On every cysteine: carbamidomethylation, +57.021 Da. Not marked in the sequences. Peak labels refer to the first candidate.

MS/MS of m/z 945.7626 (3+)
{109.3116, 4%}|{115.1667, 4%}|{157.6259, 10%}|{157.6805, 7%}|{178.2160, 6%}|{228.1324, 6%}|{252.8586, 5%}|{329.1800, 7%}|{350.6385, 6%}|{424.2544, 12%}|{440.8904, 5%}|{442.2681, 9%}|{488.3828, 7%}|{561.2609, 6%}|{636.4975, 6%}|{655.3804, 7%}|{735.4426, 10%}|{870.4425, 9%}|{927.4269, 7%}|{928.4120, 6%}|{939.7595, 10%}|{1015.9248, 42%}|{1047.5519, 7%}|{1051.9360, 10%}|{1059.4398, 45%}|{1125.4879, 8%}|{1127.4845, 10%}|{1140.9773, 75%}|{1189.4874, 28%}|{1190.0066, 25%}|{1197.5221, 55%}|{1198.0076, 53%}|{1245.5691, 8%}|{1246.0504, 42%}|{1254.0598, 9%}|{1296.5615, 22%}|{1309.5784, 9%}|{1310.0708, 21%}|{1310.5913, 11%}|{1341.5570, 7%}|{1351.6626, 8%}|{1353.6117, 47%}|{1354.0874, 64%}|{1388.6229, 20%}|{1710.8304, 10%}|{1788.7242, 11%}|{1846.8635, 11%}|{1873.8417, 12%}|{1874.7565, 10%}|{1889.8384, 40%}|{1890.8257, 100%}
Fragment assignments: 228.1324 (b(2)+), 329.1800 (b(3)+), 424.2544 (b(4)-H2O+), 442.2681 (b(4)+), 735.4426 (c(6)+), 939.7595 (precursor-H2O+++), 1015.9248 (y(18)++), 1059.4398 (y(19)++), 1127.4845 (z(9)+H+), 1140.9773 (y(20)++), 1189.4874 (z(21)++), 1197.5221 (y(21)++), 1245.5691 (c(22)++), 1246.0504 (z(22)++), 1254.0598 (y(22)++), 1296.5615 (z(23)++), 1310.0708 (c(23)++), 1341.5570 (z(11)+), 1351.6626 (c(12)+), 1353.6117 (c(24)++), 1710.8304 (c(16)+), 1788.7242 (z(16)+), 1846.8635 (c(17)-H+)
Proposed peptide: LNTIIYSPESTDSGNTHQTHM(+15.99)EESK
Est. probability: 0.98
Also possible: none in contention
PTMs: oxidation on M21
Mass error: -0.2 ppm
Explained intensity: 52%
Cleavages seen: 13 of 24
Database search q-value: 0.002
Order taken from the database: L1-N2, P8-E9, S10-D12, S13-G14, N15-T16, H17-E22

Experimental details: Conditions of this sample: run type: standard; material: synthetic tryptic peptide pool. Peptides were fragmented with EThcD and the spectra were recorded on Orbitrap Fusion ETD. Origin: chemical peptide synthesis.